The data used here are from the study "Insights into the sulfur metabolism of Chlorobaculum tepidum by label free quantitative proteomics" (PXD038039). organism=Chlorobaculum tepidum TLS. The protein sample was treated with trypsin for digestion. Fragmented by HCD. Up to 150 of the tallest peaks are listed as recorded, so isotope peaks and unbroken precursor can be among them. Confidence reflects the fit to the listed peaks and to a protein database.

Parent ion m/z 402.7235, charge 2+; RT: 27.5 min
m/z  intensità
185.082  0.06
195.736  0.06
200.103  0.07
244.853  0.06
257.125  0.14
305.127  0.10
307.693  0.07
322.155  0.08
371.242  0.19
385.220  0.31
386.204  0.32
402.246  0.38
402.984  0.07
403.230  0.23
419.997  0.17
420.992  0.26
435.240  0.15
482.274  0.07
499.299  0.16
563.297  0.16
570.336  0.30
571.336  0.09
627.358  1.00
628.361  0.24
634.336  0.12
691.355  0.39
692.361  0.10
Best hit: LGAQLM(+15.99)R (almost certain)
PTMs: oxidation on M6
Mass error: +0.1 ppm
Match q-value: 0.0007
Protein: Zinc protease, putative (CT0704, Q8KEI5)
Observed mass: 803.432 Da
Ions assigned: 257.125 GAQ internal, 305.127 y2-NH3+, 322.155 y2+, 371.242 y3-CH4SO+, 435.240 y3+, 499.299 y4-CH4SO+, 563.297 y4+, 570.336 y5-CH4SO+, 571.336 y5-CH4SO+ 13C, 627.358 y6-CH4SO+, 628.361 y6-CH4SO+ 13C, 634.336 y5+, 691.355 y6+, 692.361 y6+ 13C